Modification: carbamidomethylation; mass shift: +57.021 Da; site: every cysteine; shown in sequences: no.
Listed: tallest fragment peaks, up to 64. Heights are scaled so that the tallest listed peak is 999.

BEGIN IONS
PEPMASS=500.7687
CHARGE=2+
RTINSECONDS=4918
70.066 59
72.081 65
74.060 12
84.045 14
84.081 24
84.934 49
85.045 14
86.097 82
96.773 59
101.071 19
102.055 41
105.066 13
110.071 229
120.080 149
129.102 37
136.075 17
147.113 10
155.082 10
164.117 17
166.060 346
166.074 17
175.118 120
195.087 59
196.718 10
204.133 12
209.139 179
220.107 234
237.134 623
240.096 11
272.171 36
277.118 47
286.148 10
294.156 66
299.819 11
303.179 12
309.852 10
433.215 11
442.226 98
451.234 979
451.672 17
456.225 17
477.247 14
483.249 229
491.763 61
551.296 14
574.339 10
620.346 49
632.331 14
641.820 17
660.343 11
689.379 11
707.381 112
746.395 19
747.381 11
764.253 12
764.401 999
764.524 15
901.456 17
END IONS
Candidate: VHGSGLFQR
Estimated confidence: 99%
Runners-up: none close
Formula: C44H69N15O12 | Mass error: -2.2 ppm | Matched intensity: 73% | Backbone bonds with an ion: 7 of 8 | Observed mass: 999.523 Da
Fragment matches: 764.401 (y7) | 451.234 (y8^2+) | 237.134 (b2) | 110.071 (Imm-H) | 209.139 (a2) | 120.080 (Imm-F) | 175.118 (y1) | 707.381 (y6) | 442.226 (y8-18^2+) | 86.097 (Imm-L/I) | 294.156 (b3) | 72.081 (Imm-V) | 491.763 (parent-18^2+) | 195.087 (HG internal) | 620.346 (y5) | 101.071 (Imm-Q) | 746.395 (y7-18) | 901.456 (y8) | 84.045 (Imm-Q-17) | 551.296 (b6) | 303.179 (y2) | 689.379 (y6-18) | 747.381 (y7-17) | 433.215 (y3-17) | 286.148 (y2-17)

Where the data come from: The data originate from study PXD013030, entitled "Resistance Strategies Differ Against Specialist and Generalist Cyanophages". Sample conditions: organism: Synechococcus; treatment: cyanophage infection. Digestion of the proteins employed trypsin. How were the spectra acquired? On Q Exactive, using HCD.